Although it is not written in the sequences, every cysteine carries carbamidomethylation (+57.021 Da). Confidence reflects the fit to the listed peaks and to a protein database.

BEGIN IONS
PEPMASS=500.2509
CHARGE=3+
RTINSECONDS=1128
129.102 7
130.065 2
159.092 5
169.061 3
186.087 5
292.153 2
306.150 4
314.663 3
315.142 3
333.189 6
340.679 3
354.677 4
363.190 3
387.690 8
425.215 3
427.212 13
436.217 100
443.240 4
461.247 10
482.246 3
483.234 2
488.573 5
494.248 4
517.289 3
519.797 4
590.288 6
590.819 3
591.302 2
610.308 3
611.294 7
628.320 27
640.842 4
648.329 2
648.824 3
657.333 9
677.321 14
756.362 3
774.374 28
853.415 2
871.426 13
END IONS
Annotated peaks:
333.189,y3
461.247,y4
590.288,y5
677.321,y6
774.374,y7
387.690,y7^2
871.426,y8
436.217,y8^2
657.333,y11^2
186.087,b2
628.320,b5
314.663,b5^2
363.190,b6^2
443.240,y4-H2O
756.362,y7-H2O
853.415,y8-H2O
427.212,y8-H2O^2
648.329,y11-H2O^2
648.824,y11-NH3^2
169.061,b2-NH3
482.246,b4-H2O
483.234,b4-NH3
610.308,b5-H2O
611.294,b5-NH3
306.150,b5-NH3^2
354.677,b6-NH3^2
494.248,parent-H2O^3
315.142,internal WQ
159.092,immonium W
Call: GQKWQPPSEQGTR
Posterior probability: 0.99
Modifications: none
Molecular formula: C64H99N21O21
Calculated mass: 1497.7324 Da
Share of listed intensity explained: 88%
Observed mass: 1497.731 Da
Order taken from the database: G1-Q2, K3-Q5, G11-R13

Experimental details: The peptide ions were fragmented by HCD. Source: synthetic peptides.